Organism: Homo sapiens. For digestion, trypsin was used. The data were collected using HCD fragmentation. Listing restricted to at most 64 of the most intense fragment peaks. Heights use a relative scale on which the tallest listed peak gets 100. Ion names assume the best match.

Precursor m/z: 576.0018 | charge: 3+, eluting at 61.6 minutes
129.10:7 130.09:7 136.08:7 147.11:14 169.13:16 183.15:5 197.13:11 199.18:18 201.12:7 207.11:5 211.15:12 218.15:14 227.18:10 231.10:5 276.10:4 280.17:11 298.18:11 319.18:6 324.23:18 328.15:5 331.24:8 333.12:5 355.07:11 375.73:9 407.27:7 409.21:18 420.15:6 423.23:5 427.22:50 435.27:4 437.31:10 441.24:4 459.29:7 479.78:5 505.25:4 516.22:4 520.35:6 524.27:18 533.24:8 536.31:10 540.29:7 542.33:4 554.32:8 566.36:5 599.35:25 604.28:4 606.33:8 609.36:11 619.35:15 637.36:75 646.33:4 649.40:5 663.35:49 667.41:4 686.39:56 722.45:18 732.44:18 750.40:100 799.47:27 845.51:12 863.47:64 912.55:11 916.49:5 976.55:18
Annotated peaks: 147.11 (y1); 218.15 (y2); 331.24 (y3); 459.29 (y4); 606.33 (y5); 663.35 (y6); 863.47 (y8); 976.55 (y9); 197.13 (b2); 298.18 (b3); 427.22 (b4); 524.27 (b5); 637.36 (b6); 129.10 (y1-H2O); 130.09 (y1-NH3); 201.12 (y2-NH3); 542.33 (y5-CH4SO); 599.35 (y6-CH4SO); 646.33 (y6-NH3); 686.39 (y7-CH4SO); 799.47 (y8-CH4SO); 912.55 (y9-CH4SO); 479.78 (y9-H2O++); 280.17 (b3-H2O); 409.21 (b4-H2O); 619.35 (b6-H2O); 732.44 (b7-H2O); 169.13 (a2); 609.36 (a6); 183.15 (int(PL-CO)); 199.18 (int(LL-CO)); 211.15 (int(PL)); 227.18 (int(LL)); 231.10 (int(TE)); 276.10 (int(M(+15.99)Q)); 324.23 (int(PLL)); 328.15 (int(TEP)); 333.12 (int(GM(+15.99)Q)); 420.15 (int(SGM(+15.99)Q)); 437.31 (int(PLLL)); 441.24 (int(TEPL))
Best hit: PVTEPLLLLSGM(+15.99)QLAK (confidence 99%)
Modifications: oxidation on M12
Formula: C78H136N18O23S
Monoisotopic mass: 1724.9746 Da
Bond coverage: 13 of 15
Measured neutral mass: 1724.984 Da
Order not fixed by the main ion series: P1-V2, L9-S10